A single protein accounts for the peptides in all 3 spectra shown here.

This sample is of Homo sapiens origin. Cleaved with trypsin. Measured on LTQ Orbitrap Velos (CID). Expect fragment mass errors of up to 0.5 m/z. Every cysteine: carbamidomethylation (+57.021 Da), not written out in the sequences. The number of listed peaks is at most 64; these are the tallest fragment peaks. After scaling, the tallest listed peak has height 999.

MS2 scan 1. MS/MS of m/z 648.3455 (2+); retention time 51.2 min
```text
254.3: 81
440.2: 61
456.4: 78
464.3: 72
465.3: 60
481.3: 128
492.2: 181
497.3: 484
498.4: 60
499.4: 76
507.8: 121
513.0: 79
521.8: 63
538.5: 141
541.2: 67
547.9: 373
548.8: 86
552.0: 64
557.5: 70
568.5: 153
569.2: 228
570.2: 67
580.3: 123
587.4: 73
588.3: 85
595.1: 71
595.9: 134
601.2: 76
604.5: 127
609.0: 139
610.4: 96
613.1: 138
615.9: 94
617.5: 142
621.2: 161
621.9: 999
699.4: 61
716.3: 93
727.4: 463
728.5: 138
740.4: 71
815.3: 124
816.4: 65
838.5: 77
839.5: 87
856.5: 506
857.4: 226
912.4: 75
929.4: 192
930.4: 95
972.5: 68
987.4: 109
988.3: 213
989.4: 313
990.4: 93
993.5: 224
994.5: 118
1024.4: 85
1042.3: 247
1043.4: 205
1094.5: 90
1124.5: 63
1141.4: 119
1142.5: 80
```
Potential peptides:
1) SNTHEFVNLVK(+8) (prob. 99%)
Fragment assignments: y2 at 254.3, y4 at 481.3, y5 at 580.3, y6 at 727.4, y7 at 856.5, y8 at 993.5, y8²⁺ at 497.3, y9 at 1094.5, y9²⁺ at 547.9, b4 at 440.2, b5 at 569.2, b6 at 716.3, b7 at 815.3, b8 at 929.4, b9²⁺ at 521.8, b10 at 1141.4, y4-NH3 at 464.3, y7-H2O at 838.5, y7-NH3 at 839.5, b8-NH3 at 912.4, b9-H2O at 1024.4, b10-NH3 at 1124.5, a5 at 541.2, b5 isotope at 570.2, y6 isotope at 728.5, b7 isotope at 816.4, y7 isotope at 857.4, b8 isotope at 930.4, y8 isotope at 994.5, b10 isotope at 1142.5

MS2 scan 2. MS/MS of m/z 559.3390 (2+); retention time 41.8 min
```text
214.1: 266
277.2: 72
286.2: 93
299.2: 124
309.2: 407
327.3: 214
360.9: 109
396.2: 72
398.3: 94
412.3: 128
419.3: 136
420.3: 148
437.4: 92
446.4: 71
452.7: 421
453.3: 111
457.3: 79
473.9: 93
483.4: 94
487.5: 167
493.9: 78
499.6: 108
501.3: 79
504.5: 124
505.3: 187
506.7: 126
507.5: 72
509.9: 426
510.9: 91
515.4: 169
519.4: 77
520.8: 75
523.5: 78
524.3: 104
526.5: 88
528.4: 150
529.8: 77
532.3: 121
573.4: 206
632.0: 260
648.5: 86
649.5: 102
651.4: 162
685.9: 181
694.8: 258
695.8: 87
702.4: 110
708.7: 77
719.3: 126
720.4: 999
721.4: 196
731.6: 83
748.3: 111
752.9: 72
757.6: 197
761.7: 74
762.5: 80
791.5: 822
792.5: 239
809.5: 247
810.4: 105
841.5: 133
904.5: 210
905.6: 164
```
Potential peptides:
1) VNLAFK(+8)QPGK(+8) (prob. 99%)
Fragment assignments: y3 at 309.2, y4 at 437.4, y5 at 573.4, y6 at 720.4, y6²⁺ at 360.9, y7 at 791.5, y8 at 904.5, y8²⁺ at 452.7, y9²⁺ at 509.9, b2 at 214.1, b3 at 327.3, b4 at 398.3, b7 at 809.5, y4-NH3 at 420.3, a3 at 299.2, y6 isotope at 721.4, y7 isotope at 792.5, b7 isotope at 810.4

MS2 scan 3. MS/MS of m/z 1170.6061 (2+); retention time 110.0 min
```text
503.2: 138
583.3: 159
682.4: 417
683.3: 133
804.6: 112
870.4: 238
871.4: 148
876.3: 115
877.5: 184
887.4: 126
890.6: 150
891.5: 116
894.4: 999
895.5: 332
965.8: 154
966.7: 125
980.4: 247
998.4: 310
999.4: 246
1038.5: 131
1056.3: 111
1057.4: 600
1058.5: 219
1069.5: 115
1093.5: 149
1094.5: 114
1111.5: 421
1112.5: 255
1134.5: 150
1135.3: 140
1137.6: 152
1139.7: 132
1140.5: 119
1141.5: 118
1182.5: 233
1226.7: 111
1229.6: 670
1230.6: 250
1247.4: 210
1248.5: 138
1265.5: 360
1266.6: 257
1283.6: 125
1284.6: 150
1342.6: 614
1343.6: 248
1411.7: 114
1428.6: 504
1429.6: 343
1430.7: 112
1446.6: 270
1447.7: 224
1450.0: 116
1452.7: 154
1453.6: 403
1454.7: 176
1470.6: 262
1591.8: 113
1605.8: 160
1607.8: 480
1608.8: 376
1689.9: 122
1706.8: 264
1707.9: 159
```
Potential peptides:
1) EYDLIVHQLATYPDVNNSIK(+8) (prob. 99%)
Fragment assignments: y5 at 583.3, y6 at 682.4, y8 at 894.4, y9 at 1057.4, y11 at 1229.6, y12 at 1342.6, y13 at 1470.6, y14 at 1607.8, y14²⁺ at 804.6, y15 at 1706.8, b7 at 870.4, b8 at 998.4, b9 at 1111.5, b10 at 1182.5, b11 at 1283.6, b12 at 1446.6, y13-H2O at 1452.7, y13-NH3 at 1453.6, b4-H2O at 503.2, b8-H2O at 980.4, b9-H2O at 1093.5, b12-H2O at 1428.6, y6 isotope at 683.3, b7 isotope at 871.4, y8 isotope at 895.5, b8 isotope at 999.4, y9 isotope at 1058.5, b9 isotope at 1112.5, y11 isotope at 1230.6, y12 isotope at 1343.6, b12-H2O isotope at 1429.6, b12 isotope at 1447.7, y13-NH3 isotope at 1454.7, y14 isotope at 1608.8, y15 isotope at 1707.9

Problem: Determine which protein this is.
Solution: Vacuolar protein sorting-associated protein 26A (VPS26A, O75436).

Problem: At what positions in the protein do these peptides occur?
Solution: VNLAFKQPGK (52-61), SNTHEFVNLVK (83-93), EYDLIVHQLATYPDVNNSIK (146-165).

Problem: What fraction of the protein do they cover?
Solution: 41 of 327 residues (13%).